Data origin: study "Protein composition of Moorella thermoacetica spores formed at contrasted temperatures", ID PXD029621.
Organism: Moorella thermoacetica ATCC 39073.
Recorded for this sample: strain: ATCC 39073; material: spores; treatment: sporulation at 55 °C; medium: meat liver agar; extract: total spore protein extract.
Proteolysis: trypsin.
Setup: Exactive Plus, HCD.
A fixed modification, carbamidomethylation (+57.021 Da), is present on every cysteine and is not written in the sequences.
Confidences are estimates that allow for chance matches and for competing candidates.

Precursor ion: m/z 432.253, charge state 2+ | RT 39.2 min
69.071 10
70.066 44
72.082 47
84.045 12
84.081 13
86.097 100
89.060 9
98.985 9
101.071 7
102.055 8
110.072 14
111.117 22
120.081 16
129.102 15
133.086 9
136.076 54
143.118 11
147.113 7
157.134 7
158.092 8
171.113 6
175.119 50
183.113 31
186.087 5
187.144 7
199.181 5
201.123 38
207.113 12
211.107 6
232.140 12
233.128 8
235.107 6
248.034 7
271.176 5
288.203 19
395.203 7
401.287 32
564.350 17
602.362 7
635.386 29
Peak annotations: [(175.119, "y1 +R"), (288.203, "y2 +I"), (401.287, "y3 +I"), (564.350, "y4 +Y"), (635.386, "y5 +A"), (158.092, "y1-17"), (271.176, "y2-17"), (211.107, "b2-18"), (102.055, "a1"), (201.123, "a2"), (143.118, "int(VA-28)"), (171.113, "int(VA)"), (207.113, "int(AY-28)"), (235.107, "int(AY)"), (72.082, "imm. V"), (84.045, "imm. E-18"), (86.097, "imm. L/I"), (136.076, "imm. Y")]
Candidates:
#1 EVAYIIR (0.95)
#2 EVAYLLR (0.05)
Modifications: none
Calculated monoisotopic mass: 862.4913 Da
Matched intensity: 63%
Neutral mass: 862.491 Da
Order taken from the database: E1-V2